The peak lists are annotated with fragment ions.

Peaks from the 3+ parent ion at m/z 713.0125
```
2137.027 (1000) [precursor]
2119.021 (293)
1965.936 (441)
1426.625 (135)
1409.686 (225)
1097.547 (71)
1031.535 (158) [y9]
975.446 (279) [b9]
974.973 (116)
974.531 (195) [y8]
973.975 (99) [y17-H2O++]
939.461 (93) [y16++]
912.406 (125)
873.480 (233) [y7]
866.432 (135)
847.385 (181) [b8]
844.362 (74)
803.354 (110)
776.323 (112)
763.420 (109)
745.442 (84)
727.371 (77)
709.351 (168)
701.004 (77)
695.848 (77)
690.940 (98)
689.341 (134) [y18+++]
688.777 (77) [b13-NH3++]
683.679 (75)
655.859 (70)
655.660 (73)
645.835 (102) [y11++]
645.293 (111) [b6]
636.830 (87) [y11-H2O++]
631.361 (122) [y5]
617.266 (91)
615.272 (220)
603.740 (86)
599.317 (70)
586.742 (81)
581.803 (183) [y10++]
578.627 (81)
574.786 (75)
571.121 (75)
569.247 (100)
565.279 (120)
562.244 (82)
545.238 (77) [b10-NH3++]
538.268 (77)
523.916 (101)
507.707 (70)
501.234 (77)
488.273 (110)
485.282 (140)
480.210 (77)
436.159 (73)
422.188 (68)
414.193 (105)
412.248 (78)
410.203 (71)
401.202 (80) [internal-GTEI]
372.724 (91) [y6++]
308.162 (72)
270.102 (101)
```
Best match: ATSFTHAMQMGTEIFHSLK, confident
PTMs: none | Formula: C94H145N25O28S2 | Mass error: +1.1 ppm | Matched intensity: 40% | Bonds covered: 10 of 18 | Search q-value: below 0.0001 | Taxon: Flavobacterium johnsoniae | Stretches of unproven order: T2-S3, F4-H6, A7-M8, F15-K19

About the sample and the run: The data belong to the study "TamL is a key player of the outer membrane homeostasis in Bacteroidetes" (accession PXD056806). Source species: Flavobacterium johnsoniae. Recorded for this sample: medium: CYE medium. Cleavage enzyme: trypsin. Instrument = timsTOF Pro.